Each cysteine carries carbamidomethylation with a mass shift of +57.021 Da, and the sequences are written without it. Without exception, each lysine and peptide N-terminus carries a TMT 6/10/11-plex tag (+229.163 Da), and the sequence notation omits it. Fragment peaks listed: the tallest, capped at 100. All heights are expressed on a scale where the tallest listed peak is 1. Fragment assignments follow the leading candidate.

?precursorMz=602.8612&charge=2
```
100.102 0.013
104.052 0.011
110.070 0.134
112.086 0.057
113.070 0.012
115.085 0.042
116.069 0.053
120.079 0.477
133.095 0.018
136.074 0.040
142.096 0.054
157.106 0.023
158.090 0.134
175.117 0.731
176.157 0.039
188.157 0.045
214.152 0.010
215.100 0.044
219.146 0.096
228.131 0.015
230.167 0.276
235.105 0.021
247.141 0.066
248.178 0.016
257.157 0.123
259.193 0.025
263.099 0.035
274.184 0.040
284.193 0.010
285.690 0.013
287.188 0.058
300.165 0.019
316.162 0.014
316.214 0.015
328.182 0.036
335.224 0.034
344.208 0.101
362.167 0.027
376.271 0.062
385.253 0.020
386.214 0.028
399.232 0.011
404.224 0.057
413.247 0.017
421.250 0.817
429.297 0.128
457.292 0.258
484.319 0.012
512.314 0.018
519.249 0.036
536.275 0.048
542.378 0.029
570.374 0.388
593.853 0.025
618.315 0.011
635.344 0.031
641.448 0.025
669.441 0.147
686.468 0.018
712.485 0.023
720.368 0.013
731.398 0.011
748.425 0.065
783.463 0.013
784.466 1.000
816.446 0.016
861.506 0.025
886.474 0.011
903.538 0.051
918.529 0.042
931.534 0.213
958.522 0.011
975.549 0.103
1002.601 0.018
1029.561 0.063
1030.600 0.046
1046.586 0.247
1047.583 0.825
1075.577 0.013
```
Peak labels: 175.117 is y1 +R; 274.184 is y2 +V; 421.250 is y3 +F; 536.275 is y4 +D; 635.344 is y5 +V; 748.425 is y6 +L; 861.506 is y7 +I; 918.529 is y8 +G; 287.188 is b1 +G; 344.208 is b2 +G; 457.292 is b3 +I; 570.374 is b4 +L; 669.441 is b5 +V; 784.466 is b6 +D; 931.534 is b7 +F; 1030.600 is b8 +V; 157.106 is y1-18; 158.090 is y1-17; 257.157 is y2-17; 404.224 is y3-17; 519.249 is y4-17; 618.315 is y5-17; 731.398 is y6-17; 259.193 is a1; 316.214 is a2; 429.297 is a3; 542.378 is a4; 641.448 is a5; 903.538 is a7; 1002.601 is a8; 593.853 is prec-18(2+); 215.100 is int(VD); 219.146 is int(FV-28); 235.105 is int(DF-28); 247.141 is int(FV); 263.099 is int(DF); 284.193 is int(GIL); 328.182 is int(LVD); 362.167 is int(VDF); 112.086 is immonium R-17; 120.079 is immonium F; 230.167 is intact tag
Peptide matches: {"GGILVDFVR": "99%"}
Modifications: only the fixed ones
Formula: C53[13C]4H94N13[15N]O14
Precursor error: -8.3 ppm
Bonds covered: 8 of 8
Organism: Nematostella vectensis
Order taken from the database: none

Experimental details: The sample originates from Nematostella vectensis. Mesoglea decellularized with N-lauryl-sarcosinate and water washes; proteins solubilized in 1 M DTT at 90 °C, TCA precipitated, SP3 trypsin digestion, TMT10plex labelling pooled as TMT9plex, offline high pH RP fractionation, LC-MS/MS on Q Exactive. Sample details: material: decellularized mesoglea (extracellular matrix). The sample was digested using trypsin. The instrument in this experiment was Q Exactive.